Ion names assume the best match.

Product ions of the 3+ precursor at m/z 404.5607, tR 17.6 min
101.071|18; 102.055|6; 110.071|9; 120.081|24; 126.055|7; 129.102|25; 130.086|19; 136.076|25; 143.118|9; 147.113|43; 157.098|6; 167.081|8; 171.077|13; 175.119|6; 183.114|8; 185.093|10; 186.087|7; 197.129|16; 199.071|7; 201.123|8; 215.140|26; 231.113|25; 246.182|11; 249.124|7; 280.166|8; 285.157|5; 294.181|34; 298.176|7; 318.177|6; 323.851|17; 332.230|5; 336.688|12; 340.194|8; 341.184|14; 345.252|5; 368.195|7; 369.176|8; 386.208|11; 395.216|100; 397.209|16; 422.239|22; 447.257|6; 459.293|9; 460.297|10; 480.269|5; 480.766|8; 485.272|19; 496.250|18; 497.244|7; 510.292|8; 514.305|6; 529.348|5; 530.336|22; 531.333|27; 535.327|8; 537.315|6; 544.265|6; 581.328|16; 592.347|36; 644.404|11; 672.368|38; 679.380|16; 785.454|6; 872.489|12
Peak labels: 147.113 (y1) | 332.230 (y3) | 447.257 (y4) | 672.368 (y6) | 336.688 (y6 2+) | 785.454 (y7) | 872.489 (y8) | 485.272 (y9 2+) | 323.851 (y9 3+) | 129.102 (y1-H2O) | 130.086 (y1-NH3) | 102.055 (a1) | 215.140 (a2) | 280.166 (int LPS-H2O) | 298.176 (int LPS) | 101.071 (Q immonium)
Suggested sequence: ELPSLPQDGKK
Posterior probability: 99%
Runners-up: nothing close
Chemical formula: C53H90N14O18
Explained intensity: 29%
Backbone bonds with an ion: 7 of 10
Protein: Dihydrolipoyl dehydrogenase (Celly_0193, F0RGK3)
Location: 148-158
Organism: Cellulophaga lytica
Order taken from the database: E1-L2, P6-Q7, G9-K10
Looks chimeric with: QSGLQFK (2+, m/z 404.22): 294.181 (y2) | 422.239 (y3) | 535.327 (y4) | 592.347 (y5) | 679.380 (y6)

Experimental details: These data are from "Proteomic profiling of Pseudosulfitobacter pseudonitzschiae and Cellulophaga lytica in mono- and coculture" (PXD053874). Organisms in this study: Cellulophaga lytica and Pseudosulfitobacter pseudonitzschiae. Recorded for this sample: material: cells from agar colonies; medium: RMAR agar (1.2% agar). Digestion of the proteins employed trypsin. Instrument: Orbitrap Exploris 480; fragmentation: HCD.